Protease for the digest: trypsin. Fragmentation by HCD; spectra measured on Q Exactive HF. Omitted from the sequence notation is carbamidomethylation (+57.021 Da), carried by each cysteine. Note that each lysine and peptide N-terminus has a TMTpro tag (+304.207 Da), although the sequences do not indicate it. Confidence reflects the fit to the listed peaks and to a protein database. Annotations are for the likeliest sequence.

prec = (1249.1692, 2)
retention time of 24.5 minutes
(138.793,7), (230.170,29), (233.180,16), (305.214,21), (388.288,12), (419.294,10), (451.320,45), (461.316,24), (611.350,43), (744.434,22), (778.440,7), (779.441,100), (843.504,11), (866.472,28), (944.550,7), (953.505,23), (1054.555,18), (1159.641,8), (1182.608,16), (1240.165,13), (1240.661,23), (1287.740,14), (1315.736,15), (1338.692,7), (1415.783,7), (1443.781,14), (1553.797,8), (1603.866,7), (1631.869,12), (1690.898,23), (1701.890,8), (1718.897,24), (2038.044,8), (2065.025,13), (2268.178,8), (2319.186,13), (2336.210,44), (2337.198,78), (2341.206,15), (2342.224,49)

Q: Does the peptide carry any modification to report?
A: The answer is no.

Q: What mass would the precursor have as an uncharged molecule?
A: The m/z less the proton mass (1.00728), all multiplied by 2, is 2496.324 Da.

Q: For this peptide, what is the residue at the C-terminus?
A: Lysine, symbol K.

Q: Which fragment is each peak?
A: 779.441 y(4), 451.320 y(1), 611.350 y(2), 866.472 y(5), 1718.897 b(14), 461.316 b(1), 1240.661 prec-NH3++, 1690.898 a(14), 953.505 y(6), 744.434 b(4), 305.214 cleaved tag, 1054.555 y(7), 1182.608 y(8), 1315.736 b(10), 1443.781 b(11), 1287.740 a(10), 1240.165 prec-H2O++, 1631.869 b(13), 843.504 b(5), 1553.797 y(12), 1159.641 b(8), 1701.890 b(14)-NH3, 1338.692 y(10), 1603.866 a(13), 944.550 b(6)

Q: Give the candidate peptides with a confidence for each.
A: {"RGPEVTSQGVQTSSPACK": "99%"}

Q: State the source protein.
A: Ataxin-2 (ATXN2, Q99700), residues 876 to 893.